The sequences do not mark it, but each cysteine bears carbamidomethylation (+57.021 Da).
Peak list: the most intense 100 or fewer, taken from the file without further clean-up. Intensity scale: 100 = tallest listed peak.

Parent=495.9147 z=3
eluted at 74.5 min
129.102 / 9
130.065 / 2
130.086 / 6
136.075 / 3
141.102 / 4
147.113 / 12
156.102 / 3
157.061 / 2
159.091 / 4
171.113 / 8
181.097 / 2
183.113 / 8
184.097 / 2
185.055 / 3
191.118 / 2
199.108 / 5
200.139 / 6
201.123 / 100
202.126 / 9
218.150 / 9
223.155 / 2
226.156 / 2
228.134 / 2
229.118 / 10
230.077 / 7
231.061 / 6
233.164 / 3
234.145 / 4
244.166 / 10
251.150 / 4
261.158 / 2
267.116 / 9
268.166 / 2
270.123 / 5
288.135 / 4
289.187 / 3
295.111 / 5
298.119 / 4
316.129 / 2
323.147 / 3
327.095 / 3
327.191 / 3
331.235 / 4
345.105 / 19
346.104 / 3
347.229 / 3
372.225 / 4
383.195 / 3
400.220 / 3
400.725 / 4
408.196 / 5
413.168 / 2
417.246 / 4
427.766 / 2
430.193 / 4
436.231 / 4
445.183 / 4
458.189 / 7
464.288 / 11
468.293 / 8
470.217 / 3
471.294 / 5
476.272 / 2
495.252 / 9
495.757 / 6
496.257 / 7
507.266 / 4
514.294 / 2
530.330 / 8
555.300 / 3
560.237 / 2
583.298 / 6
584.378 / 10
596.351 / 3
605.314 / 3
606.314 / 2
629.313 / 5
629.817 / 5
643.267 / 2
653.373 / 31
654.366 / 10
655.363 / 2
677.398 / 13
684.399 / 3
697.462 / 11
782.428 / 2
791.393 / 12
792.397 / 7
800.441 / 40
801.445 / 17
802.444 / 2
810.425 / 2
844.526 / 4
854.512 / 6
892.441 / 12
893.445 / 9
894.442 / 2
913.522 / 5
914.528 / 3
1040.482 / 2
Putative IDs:
1. DLDDNLFGQHLAK, 0.99
PTMs: none | Molecular formula: C65H100N18O22 | Calculated mass: 1484.7260 Da | Precursor mass error: -2.5 ppm | Matched intensity: 49% | Backbone bonds with an ion: 9 of 12 | Protein: Torsin-1A (TOR1A, O14656) | Measured neutral mass: 1484.722 Da | Order taken from the database: D1-L2, D3-N5
Peaks accounted for:
129.10: y1-H2O
130.09: y1-NH3
147.11: y1
200.14: y2-H2O
201.12: a2
202.13: a2 M+1
218.15: y2
229.12: b2
323.15: int(GQH)
327.19: y6 2+
331.24: y3
345.11: int(DDN)
400.73: y7 2+
436.23: int(GQHL)
458.19: int(LDDN)
468.29: y4
470.22: int(FGQH)
596.35: y5
629.31: y11 2+
629.82: y11 2+ M+1
653.37: y6
800.44: y7
801.45: y7 M+1
802.44: y7 M+2
913.52: y8
914.53: y8 M+1
Likely co-fragmented peptide: M[+15.9949]FLLVGAPK/2 at m/z 496.28, with y2 244.17, b2 295.11, y4 372.23, b3 408.20, y5 471.29, y6 584.38, y7 697.46, y8 844.53

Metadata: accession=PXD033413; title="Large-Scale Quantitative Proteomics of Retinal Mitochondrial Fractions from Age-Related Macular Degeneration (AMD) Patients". The sample comes from Homo sapiens. Sample conditions: material: retinal pigment epithelium, organelle-enriched fraction; clinical group: early AMD (Minnesota Grading System stage 2). The protease used was trypsin. Data were collected on Orbitrap Fusion Lumos.